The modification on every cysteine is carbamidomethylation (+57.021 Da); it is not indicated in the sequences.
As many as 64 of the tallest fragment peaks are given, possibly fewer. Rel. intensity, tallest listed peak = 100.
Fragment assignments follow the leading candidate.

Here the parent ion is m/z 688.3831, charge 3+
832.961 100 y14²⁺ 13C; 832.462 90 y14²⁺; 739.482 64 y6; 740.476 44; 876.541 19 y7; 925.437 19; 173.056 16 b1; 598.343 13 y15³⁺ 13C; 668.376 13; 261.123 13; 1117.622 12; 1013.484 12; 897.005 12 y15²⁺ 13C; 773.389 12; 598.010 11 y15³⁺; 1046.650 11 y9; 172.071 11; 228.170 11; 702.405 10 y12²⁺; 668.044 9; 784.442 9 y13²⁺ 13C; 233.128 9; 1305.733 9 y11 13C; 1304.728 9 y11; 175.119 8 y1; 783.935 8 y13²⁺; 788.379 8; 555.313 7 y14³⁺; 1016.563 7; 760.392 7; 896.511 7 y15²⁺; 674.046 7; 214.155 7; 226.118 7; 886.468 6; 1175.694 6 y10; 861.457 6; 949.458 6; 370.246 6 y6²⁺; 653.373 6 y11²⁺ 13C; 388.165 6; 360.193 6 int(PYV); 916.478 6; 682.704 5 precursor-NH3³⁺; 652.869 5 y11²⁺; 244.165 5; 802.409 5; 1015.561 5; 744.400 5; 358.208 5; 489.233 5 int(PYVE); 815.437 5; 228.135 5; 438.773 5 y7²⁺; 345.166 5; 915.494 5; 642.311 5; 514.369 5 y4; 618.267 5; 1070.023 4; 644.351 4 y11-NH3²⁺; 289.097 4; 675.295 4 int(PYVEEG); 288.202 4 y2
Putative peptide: [+43.0058]-Q[+0.9840]VKPYVEEGLHPQIIIR
Estimated probability: 95%
Also possible: [+43.0058]-QVKPYVEEGLHPQIIIR via the M+1 peak, 5%
The 1 Da shift has two readings: isotope or deamidation.
Modified residues: carbamylation on the N-terminus and deamidation on Q1 | Calculated mass: 2062.1211 Da | Matched intensity: 61% | Observed mass: 2062.127 Da | Residues whose order the peaks leave open: G9-L10, P12-Q13

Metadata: The sample originates from Homo sapiens. Sample details: strain: NB4; material: cells; medium: RPMI-1640; method: label-free nanoLC-MS/MS, Q Exactive, Top10 HCD. Digestion: trypsin. Acquired with HCD fragmentation.